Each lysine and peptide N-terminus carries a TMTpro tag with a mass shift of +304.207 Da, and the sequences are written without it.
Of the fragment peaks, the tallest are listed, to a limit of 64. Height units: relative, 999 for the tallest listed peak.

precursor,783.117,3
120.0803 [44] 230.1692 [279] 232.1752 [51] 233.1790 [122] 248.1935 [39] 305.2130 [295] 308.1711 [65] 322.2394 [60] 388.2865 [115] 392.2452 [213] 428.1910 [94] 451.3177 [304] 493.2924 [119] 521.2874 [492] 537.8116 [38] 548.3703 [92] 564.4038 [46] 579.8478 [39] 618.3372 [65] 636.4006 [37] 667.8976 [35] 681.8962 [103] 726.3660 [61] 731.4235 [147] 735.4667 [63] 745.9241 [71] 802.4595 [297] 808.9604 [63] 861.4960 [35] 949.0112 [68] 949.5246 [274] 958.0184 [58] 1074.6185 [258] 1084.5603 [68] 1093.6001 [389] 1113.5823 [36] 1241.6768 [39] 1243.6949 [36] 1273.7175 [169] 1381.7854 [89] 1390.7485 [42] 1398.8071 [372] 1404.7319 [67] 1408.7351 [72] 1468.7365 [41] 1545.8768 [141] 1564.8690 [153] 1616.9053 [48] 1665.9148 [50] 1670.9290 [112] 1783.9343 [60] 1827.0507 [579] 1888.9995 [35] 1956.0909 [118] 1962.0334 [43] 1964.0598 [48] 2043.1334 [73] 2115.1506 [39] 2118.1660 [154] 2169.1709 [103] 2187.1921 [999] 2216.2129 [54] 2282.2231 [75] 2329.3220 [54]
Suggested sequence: SEPLAFPARPGGQGNIK [very strong]
Modified residues: only the fixed ones
Formula: C93[13C]14H173N25[15N]4O29
Calculated mass: 2346.3305 Da
Cleavages seen: 10 of 16
Neutral mass: 2346.329 Da
Termini: one end was not made by the enzyme
Order not shown by the fragments: P7-R9, P10-Q13, G14-N15
Annotated peaks:
m/z 120.0803: imm F
m/z 305.2130: cleaved tag
m/z 392.2452: b1
m/z 451.3177: y1
m/z 493.2924: a2
m/z 521.2874: b2
m/z 537.8116: y8^2+
m/z 564.4038: y2
m/z 618.3372: b3
m/z 731.4235: b4
m/z 735.4667: y4
m/z 802.4595: b5
m/z 808.9604: y13^2+
m/z 949.0112: b16^2+
m/z 949.5246: b6
m/z 1074.6185: y8
m/z 1273.7175: b9
m/z 1381.7854: y11-NH3
m/z 1398.8071: y11
m/z 1545.8768: y12
m/z 1616.9053: y13
m/z 1783.9343: b15
m/z 1827.0507: y15
m/z 1956.0909: y16

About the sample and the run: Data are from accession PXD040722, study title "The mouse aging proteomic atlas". Species: Mus musculus. Sample conditions: strain: C57BL/6J; genotype: wild type; mixed in run: ages 6, 15, 24 and 30 months. The sample was digested using trypsin. Mass spectrometer: Orbitrap Fusion Lumos.